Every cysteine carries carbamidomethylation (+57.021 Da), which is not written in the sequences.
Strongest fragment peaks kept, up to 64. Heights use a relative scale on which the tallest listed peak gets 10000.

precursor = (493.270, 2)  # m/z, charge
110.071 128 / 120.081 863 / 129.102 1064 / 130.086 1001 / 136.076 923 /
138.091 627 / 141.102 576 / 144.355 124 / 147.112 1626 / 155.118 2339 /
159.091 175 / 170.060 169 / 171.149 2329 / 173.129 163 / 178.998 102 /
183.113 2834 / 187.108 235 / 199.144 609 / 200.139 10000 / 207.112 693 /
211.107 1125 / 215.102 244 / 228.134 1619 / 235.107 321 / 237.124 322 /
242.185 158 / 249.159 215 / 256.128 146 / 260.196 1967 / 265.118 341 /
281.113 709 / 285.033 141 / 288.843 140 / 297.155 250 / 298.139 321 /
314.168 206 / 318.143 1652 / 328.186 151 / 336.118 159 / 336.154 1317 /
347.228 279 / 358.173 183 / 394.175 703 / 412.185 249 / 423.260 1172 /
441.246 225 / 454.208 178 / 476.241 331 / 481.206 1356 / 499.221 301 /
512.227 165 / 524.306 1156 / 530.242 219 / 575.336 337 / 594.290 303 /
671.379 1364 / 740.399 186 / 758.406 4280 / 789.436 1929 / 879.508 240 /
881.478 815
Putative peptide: NLSFTYLK
P(correct): 99%
Chemical formula: C47H72N10O13 | Explained intensity: 65% | Backbone bonds with an ion: 6 of 7 | From protein: Inactive peptidyl-prolyl cis-trans isomerase FKBP6 (FKBP6, O75344) | Location: 224-231 | Organism: Homo sapiens | Neutral mass: 984.525 Da | Residues the ladder does not order: N1-L2
Assigned peaks:
* 120.081 = Imm-F
* 129.102 = y1-H2O
* 130.086 = y1-NH3
* 136.076 = Imm-Y
* 147.112 = y1
* 200.139 = a2
* 207.112 = internal SF-CO
* 211.107 = b2-NH3
* 228.134 = b2
* 235.107 = internal SF
* 237.124 = internal TY-CO
* 242.185 = y2-H2O
* 260.196 = y2
* 265.118 = internal TY
* 297.155 = b3-H2O
* 298.139 = b3-NH3
* 318.143 = internal SFT-H2O
* 336.154 = internal SFT
* 394.175 = internal FTY-H2O
* 412.185 = internal FTY
* 423.260 = y3
* 499.221 = internal SFTY
* 524.306 = y4
* 671.379 = y5
* 740.399 = y6-H2O
* 758.406 = y6

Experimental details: The sample was prepared from Homo sapiens. The fragmentation method was HCD.